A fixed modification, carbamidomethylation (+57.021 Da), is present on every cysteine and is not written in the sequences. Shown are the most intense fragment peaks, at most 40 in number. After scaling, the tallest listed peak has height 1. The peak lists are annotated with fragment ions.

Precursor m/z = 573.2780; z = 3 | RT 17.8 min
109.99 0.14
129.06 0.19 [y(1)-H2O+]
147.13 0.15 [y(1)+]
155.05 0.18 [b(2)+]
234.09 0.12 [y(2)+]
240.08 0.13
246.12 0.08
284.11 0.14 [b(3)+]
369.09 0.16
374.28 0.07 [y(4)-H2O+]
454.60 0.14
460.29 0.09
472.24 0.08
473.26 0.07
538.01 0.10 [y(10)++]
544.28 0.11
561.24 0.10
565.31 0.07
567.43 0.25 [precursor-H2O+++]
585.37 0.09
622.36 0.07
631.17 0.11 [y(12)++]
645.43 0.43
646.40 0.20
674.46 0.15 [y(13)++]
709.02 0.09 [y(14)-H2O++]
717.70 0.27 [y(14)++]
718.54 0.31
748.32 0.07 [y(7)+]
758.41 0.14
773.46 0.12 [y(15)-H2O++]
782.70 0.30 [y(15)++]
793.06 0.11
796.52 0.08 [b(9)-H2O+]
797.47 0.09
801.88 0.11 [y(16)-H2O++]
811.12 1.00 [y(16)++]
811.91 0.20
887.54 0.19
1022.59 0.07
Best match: PGESSGEGLRPQMASSK (near certain, 99%)
Modified residues: none
Chemical formula: C69H116N22O27S
Monoisotopic mass: 1716.8101 Da
Intensity explained: 53%
Cleavages seen: 9 of 16
Protein: Mediator of RNA polymerase II transcription subunit 1 (MED1, Q15648)
Location: 1413-1429
Neutral mass: 1716.812 Da
Stretches of unproven order: G6-E7, G8-R10, P11-S15

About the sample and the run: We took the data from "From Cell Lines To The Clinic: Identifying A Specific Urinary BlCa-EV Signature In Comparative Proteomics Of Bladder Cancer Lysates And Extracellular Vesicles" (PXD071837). The sample comes from Homo sapiens. Protease for the digest: trypsin. Setup: Orbitrap Eclipse, HCD. Fragment m/z values are accurate only to about 0.5.